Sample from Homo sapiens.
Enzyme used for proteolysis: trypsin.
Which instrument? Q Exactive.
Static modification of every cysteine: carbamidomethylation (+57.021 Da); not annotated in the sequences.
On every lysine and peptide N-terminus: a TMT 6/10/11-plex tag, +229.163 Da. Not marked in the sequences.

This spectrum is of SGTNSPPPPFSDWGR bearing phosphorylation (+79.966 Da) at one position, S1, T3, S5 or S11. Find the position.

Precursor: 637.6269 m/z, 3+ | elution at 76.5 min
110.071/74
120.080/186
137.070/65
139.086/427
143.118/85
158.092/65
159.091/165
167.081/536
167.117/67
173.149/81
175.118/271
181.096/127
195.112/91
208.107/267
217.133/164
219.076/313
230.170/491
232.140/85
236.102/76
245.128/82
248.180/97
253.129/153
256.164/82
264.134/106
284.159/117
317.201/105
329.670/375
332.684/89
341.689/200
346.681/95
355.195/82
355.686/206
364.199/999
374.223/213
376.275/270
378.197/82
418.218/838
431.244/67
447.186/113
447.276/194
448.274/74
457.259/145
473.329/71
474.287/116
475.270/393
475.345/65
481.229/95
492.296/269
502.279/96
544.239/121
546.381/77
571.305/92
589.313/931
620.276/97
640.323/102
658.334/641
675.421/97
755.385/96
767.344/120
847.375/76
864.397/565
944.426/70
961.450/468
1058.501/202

S5 bears the modification, and the peptide is SGTNS(+79.97)PPPPFSDWGR. It is S5, and not T3, that fits b_3 at 475.270 and b_4 at 589.313. b_2 at 374.223, b_3 at 475.270 and b_4 at 589.313 will fit S5 but will not fit S1. Placement on S5 fits y_7 at 864.397, y_8 at 961.450 and y_9 at 1058.501; placement on S11 does not.

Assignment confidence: confident, 99%
Fragment ions: 120.080 = imm. F | 158.092 = y_1-NH3 | 159.091 = imm. W | 167.117 = internal-PP-CO | 175.118 = y_1 | 195.112 = internal-PP | 217.133 = internal-PF-CO | 230.170 = cleaved tag | 232.140 = y_2 | 245.128 = internal-PF | 317.201 = b_1 | 374.223 = b_2 | 418.218 = y_3 | 447.186 = internal-PFSD | 447.276 = a_3 | 457.259 = b_3-H2O | 475.270 = b_3 | 481.229 = y_8++ | 544.239 = internal-PPFSD | 571.305 = b_4-H2O | 589.313 = b_4 | 620.276 = y_5 | 658.334 = b_5-H3PO4 | 755.385 = b_6-H3PO4 | 767.344 = y_6 | 847.375 = y_7-NH3 | 864.397 = y_7 | 944.426 = y_8-NH3 | 961.450 = y_8 | 1058.501 = y_9